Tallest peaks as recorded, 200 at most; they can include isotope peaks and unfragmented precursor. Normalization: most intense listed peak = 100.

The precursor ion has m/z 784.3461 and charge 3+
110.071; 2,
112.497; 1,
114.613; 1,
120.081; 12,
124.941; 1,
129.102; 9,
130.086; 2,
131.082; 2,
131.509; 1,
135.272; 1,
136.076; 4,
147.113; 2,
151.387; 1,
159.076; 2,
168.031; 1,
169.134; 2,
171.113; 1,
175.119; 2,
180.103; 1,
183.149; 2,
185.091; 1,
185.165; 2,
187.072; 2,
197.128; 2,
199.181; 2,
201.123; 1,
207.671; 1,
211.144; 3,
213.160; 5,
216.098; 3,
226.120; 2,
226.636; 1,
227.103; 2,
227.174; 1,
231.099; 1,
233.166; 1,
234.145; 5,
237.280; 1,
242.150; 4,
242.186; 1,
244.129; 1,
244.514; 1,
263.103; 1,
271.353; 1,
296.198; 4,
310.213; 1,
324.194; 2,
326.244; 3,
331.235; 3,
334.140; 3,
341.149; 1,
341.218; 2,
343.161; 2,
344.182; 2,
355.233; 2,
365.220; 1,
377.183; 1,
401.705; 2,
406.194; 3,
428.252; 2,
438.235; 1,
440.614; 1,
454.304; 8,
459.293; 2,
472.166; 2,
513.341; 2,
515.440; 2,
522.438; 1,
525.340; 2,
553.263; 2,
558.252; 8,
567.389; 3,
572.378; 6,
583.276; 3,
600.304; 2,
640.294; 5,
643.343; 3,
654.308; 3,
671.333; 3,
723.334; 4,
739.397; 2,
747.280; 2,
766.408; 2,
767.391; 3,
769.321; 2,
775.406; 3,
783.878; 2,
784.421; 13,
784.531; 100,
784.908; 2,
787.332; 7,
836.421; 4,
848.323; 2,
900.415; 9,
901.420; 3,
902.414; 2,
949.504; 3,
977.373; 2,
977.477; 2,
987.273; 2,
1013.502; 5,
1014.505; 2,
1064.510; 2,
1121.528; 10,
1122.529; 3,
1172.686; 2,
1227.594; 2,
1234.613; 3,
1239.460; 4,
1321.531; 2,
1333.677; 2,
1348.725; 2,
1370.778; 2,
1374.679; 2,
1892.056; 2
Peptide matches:
1. SADSEEQTEFDVILM(+15.99)SFGDSK, 99%
Elemental formula: C99H151N23O41S
Monoisotopic mass: 2350.0159 Da
Mass error: +0.3 ppm
Observed mass: 2350.016 Da
Stretches of unproven order: S1-A2, D3-Q7, G18-D19
Fragment ions:
  120.081 imm F
  129.102 y1-18
  130.086 y1-17
  131.082 a2
  147.113 y1
  159.076 b2
  234.145 y2
  326.244 int(VIL)
  406.194 y4
  472.166 b5-18
  553.263 y5
  640.294 y6
  723.334 y7-64
  747.280 b7
  769.321 y7-18
  787.332 y7
  836.421 y8-64
  848.323 b8
  900.415 y8
  901.420 y8 M+1
  902.414 y8 M+2
  949.504 y9-64
  977.373 b9
  1013.502 y9
  1014.505 y9 M+1
  1227.594 y11
  1239.460 b11

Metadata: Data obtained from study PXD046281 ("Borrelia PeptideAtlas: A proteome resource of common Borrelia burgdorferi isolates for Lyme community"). The sample material stems from Borreliella burgdorferi. Conditions of this sample: run type: fraction series; strain: B31-5A4; extract: total proteome, high pH reversed-phase fractionation; fraction: fraction 11.